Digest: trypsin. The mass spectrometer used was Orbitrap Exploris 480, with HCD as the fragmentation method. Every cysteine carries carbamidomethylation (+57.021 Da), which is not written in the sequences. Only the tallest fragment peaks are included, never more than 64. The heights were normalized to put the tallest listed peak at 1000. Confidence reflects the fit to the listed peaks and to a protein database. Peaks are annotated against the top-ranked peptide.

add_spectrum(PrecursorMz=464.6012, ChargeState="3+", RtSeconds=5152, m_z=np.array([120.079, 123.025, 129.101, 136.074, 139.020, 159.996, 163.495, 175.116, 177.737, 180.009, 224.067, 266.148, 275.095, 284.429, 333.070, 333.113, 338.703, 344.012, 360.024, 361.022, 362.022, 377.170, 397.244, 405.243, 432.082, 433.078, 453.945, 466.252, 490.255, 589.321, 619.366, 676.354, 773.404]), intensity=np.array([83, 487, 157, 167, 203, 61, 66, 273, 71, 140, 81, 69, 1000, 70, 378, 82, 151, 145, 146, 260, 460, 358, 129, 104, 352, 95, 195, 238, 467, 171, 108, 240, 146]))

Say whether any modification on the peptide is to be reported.
Modifications to report: none.

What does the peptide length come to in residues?
Peptide length = 12 residues.

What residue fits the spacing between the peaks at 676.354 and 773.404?
For a gap of 97.050, the match is proline (P), with residue mass 97.053.

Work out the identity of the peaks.
490.255 y4 | 377.170 y3 | 175.116 y1 | 676.354 y6 | 589.321 y5 | 136.074 Imm-Y | 773.404 y7 | 619.366 b5 | 405.243 b3

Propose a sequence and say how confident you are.
YKLITPSVLSDR
Confidence: confident, 99%

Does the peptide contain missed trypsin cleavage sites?
Number missed: 1, directly after K2.